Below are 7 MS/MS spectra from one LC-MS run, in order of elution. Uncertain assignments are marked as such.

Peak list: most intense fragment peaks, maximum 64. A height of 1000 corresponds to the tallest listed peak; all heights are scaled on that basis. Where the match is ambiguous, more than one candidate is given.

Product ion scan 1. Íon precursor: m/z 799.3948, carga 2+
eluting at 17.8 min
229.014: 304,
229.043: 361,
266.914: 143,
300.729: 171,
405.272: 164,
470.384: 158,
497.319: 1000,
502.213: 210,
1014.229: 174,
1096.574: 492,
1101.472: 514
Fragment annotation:
497.319	y4
1096.574	y11
502.213	b4
1101.472	b11
Top candidate: KEEDPATGTGDPPRK, tentative

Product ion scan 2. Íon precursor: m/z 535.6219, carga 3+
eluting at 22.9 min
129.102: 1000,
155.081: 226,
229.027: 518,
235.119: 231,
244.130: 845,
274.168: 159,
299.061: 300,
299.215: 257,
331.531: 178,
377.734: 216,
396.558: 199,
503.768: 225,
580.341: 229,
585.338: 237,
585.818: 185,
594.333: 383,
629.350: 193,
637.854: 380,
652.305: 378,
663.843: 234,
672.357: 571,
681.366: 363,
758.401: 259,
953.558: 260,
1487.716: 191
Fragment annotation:
244.130	y3 +PGA
652.305	y7
377.734	b6 2+
953.558	b8 +QA
594.333	b10 2+ +PH
637.854	b11 2+ +S
681.366	b12 2+ +S
758.401	b14 2+ +PG
585.338	b10-H2O 2+
585.818	b10-NH3 2+
629.350	b11-NH3 2+
672.357	b12-H2O 2+
155.081	internal PG
235.119	internal PH
Top candidate: KRLQVEQAPHSSPGA, fairly confident

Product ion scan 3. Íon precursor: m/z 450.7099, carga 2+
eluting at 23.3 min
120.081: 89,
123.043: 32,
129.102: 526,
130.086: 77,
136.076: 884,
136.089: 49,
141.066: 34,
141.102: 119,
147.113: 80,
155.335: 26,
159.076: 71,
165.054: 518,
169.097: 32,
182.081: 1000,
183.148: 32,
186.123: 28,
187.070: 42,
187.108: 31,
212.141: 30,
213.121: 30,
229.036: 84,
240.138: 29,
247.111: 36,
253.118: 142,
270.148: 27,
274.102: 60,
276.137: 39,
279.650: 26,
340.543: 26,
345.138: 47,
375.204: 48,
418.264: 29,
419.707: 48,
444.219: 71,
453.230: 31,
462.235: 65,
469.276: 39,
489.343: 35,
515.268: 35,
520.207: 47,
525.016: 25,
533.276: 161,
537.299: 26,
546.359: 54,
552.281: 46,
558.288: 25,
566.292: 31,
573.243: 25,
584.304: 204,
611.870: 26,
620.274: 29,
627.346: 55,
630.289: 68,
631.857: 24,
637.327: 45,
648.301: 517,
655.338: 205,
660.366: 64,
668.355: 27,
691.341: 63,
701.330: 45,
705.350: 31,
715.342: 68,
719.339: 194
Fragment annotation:
182.081	y1 +Y
253.118	y2 +A
276.137	b2 +KM(ox)
375.204	b3 +V
462.235	b4 +S
533.276	b5 +A
648.301	b6 +D
719.339	b7 +A
212.141	b2-CH4SO
469.276	b5-CH4SO
515.268	b5-H2O
584.304	b6-CH4SO
630.289	b6-H2O
655.338	b7-CH4SO
701.330	b7-H2O
691.341	a7
141.066	internal SA-H2O
159.076	internal SA
169.097	internal VS-H2O
187.070	internal AD
187.108	internal VS
247.111	internal M(ox)V
274.102	internal SAD
345.138	internal SADA
136.076	imm(Y)
Top candidate: KM(ox)VSADAY, confident

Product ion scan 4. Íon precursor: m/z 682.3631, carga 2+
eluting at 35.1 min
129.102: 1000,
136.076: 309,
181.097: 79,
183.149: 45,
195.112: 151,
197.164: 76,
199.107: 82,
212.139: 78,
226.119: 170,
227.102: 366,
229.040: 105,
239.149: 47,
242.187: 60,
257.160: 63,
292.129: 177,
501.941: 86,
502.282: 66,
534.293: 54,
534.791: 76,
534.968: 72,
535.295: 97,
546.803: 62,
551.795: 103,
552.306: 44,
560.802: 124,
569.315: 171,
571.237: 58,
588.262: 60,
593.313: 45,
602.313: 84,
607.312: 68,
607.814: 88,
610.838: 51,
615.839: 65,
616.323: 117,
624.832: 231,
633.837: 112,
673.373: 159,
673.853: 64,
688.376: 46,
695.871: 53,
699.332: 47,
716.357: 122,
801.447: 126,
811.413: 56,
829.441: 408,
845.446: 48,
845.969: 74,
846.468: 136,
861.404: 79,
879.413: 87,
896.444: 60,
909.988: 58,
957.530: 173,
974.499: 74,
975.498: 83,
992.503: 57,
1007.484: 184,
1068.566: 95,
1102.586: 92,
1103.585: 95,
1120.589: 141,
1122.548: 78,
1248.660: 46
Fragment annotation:
535.295	y4
1122.548	y10
242.187	b2 +KI
602.313	b6
716.357	b7 +N
829.441	b8 +I
957.530	b9 +K
1120.589	b10 +Y
560.802	b10 2+
1248.660	b11 +Q
624.832	b11 2+
226.119	y2-H2O
227.102	y2-NH3
699.332	b7-NH3
1102.586	b10-H2O
1103.585	b10-NH3
551.795	b10-H2O 2+
615.839	b11-H2O 2+
616.323	b11-NH3 2+
801.447	a8
673.853	prec-NH3 2+
136.076	imm(Y)
Top candidate: KIGSTDNIKYQP, confident

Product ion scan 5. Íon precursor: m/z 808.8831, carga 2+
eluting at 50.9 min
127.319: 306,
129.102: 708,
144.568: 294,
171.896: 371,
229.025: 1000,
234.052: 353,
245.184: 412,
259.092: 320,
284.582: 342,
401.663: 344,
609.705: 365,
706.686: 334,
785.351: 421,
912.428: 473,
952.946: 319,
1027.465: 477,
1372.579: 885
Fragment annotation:
245.184	y2 +LL
912.428	b8
1027.465	b9 +D
1372.579	b12 +SEE
Top candidate: KPNVGC(cam)QQDSEELL, tentative

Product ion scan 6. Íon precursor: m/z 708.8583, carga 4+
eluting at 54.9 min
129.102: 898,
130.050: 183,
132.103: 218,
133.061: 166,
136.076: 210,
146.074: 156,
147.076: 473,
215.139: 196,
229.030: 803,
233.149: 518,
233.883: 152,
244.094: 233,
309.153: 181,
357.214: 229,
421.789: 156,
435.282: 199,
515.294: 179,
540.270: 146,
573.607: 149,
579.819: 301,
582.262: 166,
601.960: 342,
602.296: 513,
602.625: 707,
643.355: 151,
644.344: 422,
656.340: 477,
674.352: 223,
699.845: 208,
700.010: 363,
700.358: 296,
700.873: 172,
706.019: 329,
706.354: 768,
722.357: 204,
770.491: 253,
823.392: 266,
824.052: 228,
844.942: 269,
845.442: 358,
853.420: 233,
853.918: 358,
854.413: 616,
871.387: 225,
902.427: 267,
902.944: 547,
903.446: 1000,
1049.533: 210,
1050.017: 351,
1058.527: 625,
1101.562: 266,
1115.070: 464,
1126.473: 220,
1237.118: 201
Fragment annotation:
132.103	y1 +L
233.149	y2 +T
902.427	y17 2+
770.491	b7
435.282	b8 2+ +V
515.294	b9 2+ +C(cam)
579.819	b10 2+ +E
644.344	b11 2+ +E
844.942	b15 2+
1058.527	b20 2+
706.019	b20 3+
1115.070	b21 2+ +L
215.139	y2-H2O
700.358	y6-NH3
1049.533	b20-H2O 2+
1050.017	b20-NH3 2+
244.094	internal GGE
706.354	b20 3+ 13C
845.442	b15 2+ 13C
Top candidate: KLTRSLAVC(cam)EESSARPGGESLQDQTL, fairly confident

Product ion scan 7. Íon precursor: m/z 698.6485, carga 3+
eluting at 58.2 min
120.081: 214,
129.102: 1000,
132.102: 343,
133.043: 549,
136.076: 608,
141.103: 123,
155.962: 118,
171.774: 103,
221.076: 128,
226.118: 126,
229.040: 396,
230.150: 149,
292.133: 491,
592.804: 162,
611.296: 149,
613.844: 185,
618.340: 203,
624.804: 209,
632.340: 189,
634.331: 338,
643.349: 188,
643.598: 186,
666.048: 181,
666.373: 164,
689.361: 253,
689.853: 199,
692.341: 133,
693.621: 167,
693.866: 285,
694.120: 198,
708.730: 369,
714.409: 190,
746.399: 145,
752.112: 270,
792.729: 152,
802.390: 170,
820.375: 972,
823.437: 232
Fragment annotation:
132.102	y1 +L
292.133	y2 +C(cam)
230.150	b2 +KT
624.804	b12 2+
820.375	b15 2+ +FED
802.390	b8-H2O
120.081	imm(F)
133.043	imm(C(cam))
136.076	imm(Y)
Top candidate: KTSDVTSTKGNEFEDYC(cam)L, fairly confident

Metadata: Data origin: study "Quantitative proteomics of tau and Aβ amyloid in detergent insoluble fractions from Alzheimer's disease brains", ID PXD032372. This sample is of Homo sapiens origin. Sarkosyl-insoluble pellets from frontal cortex of Alzheimer's disease brains were analysed by quantitative proteomics to measure amyloid-beta and tau peptides and their modifications. All runs are from AD brains; there is no control group. Digestion protease: Lys-N. Peptides were fragmented with HCD and the spectra were recorded on Orbitrap Eclipse.